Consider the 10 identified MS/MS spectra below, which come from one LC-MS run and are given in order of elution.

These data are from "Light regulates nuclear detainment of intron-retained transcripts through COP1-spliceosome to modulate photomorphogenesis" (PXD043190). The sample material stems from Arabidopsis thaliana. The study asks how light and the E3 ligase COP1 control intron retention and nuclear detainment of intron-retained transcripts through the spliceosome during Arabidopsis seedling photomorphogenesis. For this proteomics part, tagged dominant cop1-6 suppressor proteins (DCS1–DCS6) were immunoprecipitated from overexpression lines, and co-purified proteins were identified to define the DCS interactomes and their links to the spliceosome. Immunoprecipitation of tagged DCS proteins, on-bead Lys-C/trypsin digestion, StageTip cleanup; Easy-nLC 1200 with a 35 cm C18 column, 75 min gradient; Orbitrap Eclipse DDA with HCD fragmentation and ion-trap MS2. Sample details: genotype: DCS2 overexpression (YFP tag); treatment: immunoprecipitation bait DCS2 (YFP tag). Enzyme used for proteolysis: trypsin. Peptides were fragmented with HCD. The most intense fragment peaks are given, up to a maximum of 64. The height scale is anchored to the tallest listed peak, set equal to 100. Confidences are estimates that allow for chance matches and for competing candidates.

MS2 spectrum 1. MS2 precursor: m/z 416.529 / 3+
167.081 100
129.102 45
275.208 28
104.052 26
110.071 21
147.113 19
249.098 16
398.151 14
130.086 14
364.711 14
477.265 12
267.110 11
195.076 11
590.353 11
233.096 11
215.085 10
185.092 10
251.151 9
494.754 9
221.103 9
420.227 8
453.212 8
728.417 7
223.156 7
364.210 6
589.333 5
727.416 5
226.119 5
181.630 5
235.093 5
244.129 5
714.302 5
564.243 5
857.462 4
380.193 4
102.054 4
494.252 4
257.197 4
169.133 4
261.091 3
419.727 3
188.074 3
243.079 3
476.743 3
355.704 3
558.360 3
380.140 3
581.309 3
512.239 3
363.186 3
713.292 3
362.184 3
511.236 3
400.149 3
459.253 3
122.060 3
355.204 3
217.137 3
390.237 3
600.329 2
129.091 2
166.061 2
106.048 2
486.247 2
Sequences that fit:
1. EMMEHLSDKK (confident, 99%)
Mods: none
From protein: DEAD-box ATP-dependent RNA helicase 35 (RH35, Q9LU46)
Organism: Arabidopsis thaliana
Precursor neutral mass: 1246.565 Da
Peak labels:
y1-H2O 129.102
y2 275.208
immonium M 104.052
immonium H 110.071
y1 147.113
MEH internal 398.151
y1-NH3 130.086
y4 477.265
y5 590.353
a2 233.096
HLSD internal 453.212
y6²⁺ 364.210
y6 727.416
EHL internal 380.193
a1 102.054
y8²⁺ 494.252
y2-H2O 257.197
b2 261.091
y7-H2O²⁺ 419.727
b2-H2O 243.079
MEH-H2O internal 380.140
EHL-H2O internal 362.184
MEHL internal 511.236
y4-H2O 459.253
y6-H2O²⁺ 355.204
y3 390.237

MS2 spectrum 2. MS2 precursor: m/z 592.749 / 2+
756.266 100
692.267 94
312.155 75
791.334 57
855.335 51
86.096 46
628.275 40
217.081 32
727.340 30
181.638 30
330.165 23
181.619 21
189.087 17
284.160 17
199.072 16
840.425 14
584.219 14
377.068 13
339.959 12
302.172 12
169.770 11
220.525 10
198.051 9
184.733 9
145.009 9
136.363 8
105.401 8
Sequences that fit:
1. DTIVGDDM[+15.9949]M[+15.9949]R (probable, 90%)
Mods: oxidation on M8 and oxidation on M9
Precursor neutral mass: 1183.483 Da
Peak labels:
y6 756.266
y6-CH4SO 692.267
b3-H2O 312.155
y7-CH4SO 791.334
y7 855.335
immonium L/I 86.096
b2 217.081
b3 330.165
a2 189.087
b2-H2O 199.072
y4 584.219
a3 302.172

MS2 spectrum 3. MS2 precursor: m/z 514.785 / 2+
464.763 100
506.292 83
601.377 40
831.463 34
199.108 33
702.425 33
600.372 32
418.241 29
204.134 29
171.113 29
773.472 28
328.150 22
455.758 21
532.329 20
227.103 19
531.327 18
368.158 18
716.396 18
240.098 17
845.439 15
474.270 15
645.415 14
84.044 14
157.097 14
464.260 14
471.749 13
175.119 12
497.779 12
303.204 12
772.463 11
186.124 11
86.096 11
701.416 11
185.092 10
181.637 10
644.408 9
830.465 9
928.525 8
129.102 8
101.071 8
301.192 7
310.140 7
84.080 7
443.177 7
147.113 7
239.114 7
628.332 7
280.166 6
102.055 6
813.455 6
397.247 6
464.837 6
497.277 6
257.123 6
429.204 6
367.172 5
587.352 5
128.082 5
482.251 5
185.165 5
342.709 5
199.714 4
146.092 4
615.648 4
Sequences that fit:
1. TPETPSLVGK (confident, 99%)
Mods: none
Precursor neutral mass: 1027.555 Da
Peak labels:
b2 199.108
y6 600.372
y2 204.134
a2 171.113
b3 328.150
immonium E-H2O 84.044
y9²⁺ 464.260
y3 303.204
y2-H2O 186.124
immonium L/I 86.096
y7 701.416
y8 830.465
y1-H2O 129.102
b3-H2O 310.140
immonium K-NH3 84.080
y1 147.113
immonium E 102.055
PSLV internal 397.247

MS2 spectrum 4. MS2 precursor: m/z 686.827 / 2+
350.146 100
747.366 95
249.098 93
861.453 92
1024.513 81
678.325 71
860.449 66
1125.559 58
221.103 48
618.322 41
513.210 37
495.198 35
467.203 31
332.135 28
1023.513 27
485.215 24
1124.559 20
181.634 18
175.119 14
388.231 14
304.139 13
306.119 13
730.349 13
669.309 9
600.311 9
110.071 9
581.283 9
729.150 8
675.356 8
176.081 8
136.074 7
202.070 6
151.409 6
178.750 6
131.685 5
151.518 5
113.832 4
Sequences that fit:
1. [-17.0265]-QHTYIETENVR (confident, 99%)
Mods: cyclisation to pyroglutamate on the N-terminus
Precursor neutral mass: 1371.639 Da
Peak labels:
b3 350.146
y6 747.366
b2 249.098
y7 860.449
a2 221.103
y5 618.322
b4 513.210
b4-H2O 495.198
b3-H2O 332.135
y8 1023.513
a4 485.215
y9 1124.559
y1 175.119
y3 388.231
y5-H2O 600.311
immonium H 110.071
immonium Y 136.074

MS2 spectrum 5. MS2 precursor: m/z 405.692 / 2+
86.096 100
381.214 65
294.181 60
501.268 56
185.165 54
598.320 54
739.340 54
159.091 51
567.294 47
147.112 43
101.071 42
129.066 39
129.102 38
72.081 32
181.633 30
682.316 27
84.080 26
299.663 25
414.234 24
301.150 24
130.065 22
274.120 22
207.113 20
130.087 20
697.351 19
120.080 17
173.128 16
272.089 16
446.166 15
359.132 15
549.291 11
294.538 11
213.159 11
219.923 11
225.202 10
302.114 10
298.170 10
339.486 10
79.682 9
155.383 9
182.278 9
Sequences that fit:
1. AGDWSFK (confident, 99%)
Mods: none
From protein: AT3g47831/T23J7 (Q94F43)
Organism: Arabidopsis thaliana
Precursor neutral mass: 809.369 Da
Peak labels:
y3 381.214
y2 294.181
y6 739.340
immonium W 159.091
y4 567.294
y1 147.112
a2 101.071
b2 129.066
y1-H2O 129.102
y5 682.316
immonium K-NH3 84.080
WS internal 274.120
y1-NH3 130.087
immonium F 120.080
GDWS internal 446.166
GDW internal 359.132
DW internal 302.114

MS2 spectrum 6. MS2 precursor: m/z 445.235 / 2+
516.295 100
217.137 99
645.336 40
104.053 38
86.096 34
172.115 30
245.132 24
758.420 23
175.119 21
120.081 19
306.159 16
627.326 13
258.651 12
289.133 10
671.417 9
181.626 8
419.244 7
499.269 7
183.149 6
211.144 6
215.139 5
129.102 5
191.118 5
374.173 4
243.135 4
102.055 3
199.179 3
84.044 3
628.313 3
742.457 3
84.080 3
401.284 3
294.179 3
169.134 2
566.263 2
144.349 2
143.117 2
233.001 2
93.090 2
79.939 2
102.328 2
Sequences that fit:
1. MLEPIMR (confident, 99%)
Mods: none
Precursor neutral mass: 888.455 Da
Peak labels:
y4 516.295
a2 217.137
y5 645.336
immonium M 104.053
immonium L/I 86.096
b2 245.132
y6 758.420
y1 175.119
y2 306.159
y5-H2O 627.326
y4²⁺ 258.651
y2-NH3 289.133
y3 419.244
y4-NH3 499.269
PI-CO internal 183.149
PI internal 211.144
LE-CO internal 215.139
b3 374.173
LE internal 243.135
immonium E 102.055
immonium E-H2O 84.044
y5-NH3 628.313

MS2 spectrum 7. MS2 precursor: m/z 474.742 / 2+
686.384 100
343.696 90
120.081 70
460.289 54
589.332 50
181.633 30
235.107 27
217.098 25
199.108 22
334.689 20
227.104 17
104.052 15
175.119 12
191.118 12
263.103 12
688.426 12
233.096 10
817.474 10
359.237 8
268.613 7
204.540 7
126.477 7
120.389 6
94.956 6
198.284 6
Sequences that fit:
1. FDPETALR (confident, 99%)
Mods: none
Precursor neutral mass: 947.469 Da
Peak labels:
y6 686.384
y6²⁺ 343.696
immonium F 120.081
y4 460.289
y5 589.332
a2 235.107
PE-CO internal 199.108
y6-H2O²⁺ 334.689
PE internal 227.104
y1 175.119
b2 263.103
y3 359.237

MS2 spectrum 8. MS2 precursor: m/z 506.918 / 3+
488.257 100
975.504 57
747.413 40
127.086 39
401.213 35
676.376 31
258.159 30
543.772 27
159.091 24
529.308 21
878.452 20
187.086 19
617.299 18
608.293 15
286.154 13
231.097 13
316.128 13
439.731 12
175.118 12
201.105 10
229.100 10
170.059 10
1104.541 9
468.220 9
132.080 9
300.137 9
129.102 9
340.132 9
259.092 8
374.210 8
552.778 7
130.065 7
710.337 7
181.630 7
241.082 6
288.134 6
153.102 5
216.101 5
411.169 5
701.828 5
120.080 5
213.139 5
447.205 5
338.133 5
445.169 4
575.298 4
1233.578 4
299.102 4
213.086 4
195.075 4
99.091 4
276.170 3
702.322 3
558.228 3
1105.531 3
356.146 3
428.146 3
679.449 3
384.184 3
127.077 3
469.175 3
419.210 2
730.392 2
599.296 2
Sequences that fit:
1. VWEEPMAFKPER (confident, 99%)
Mods: none
Precursor neutral mass: 1517.732 Da
Peak labels:
y8²⁺ 488.257
y8 975.504
y6 747.413
y3 401.213
y5 676.376
a2 258.159
y9-H2O²⁺ 543.772
immonium W 159.091
y4 529.308
y7 878.452
y10²⁺ 617.299
b10²⁺ 608.293
b2 286.154
EE-CO internal 231.097
WE internal 316.128
y7²⁺ 439.731
y1 175.118
PM-CO internal 201.105
PM internal 229.100
y9 1104.541
PMA internal 300.137
EE internal 259.092
y6²⁺ 374.210
y9²⁺ 552.778
y11²⁺ 710.337
EE-H2O internal 241.082
WE-CO internal 288.134
y11-NH3²⁺ 701.828
immonium F 120.080
PMAF internal 447.205
EEP-H2O internal 338.133
WEE internal 445.169
PMAFK internal 575.298
y10 1233.578
FK internal 276.170
EEP internal 356.146
y3-NH3 384.184
y6-NH3 730.392
b10-H2O²⁺ 599.296

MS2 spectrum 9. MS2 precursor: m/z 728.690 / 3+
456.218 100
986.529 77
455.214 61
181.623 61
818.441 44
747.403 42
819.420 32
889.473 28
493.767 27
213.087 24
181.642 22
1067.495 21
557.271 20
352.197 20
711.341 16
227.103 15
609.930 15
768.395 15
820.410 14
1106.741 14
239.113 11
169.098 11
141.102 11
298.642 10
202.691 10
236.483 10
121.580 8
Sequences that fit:
1. THIISESSPDMPAAGDVTLSR (probable, 90%)
Mods: none
Precursor neutral mass: 2183.048 Da
Peak labels:
y10 986.529
y8 818.441
y7 747.403
y9 889.473
y10²⁺ 493.767
b10 1067.495
b3 352.197
b7 768.395
b2 239.113

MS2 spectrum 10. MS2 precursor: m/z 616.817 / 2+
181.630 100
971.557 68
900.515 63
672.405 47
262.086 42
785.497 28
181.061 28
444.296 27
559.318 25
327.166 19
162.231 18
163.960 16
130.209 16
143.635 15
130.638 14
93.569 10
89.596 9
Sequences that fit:
1. NM[+15.9949]ADLLDAVVR (confident, 99%)
Mods: oxidation on M2
Precursor neutral mass: 1231.619 Da
Peak labels:
y9 971.557
y8 900.515
y6 672.405
b2 262.086
y7 785.497
y4 444.296
y5 559.318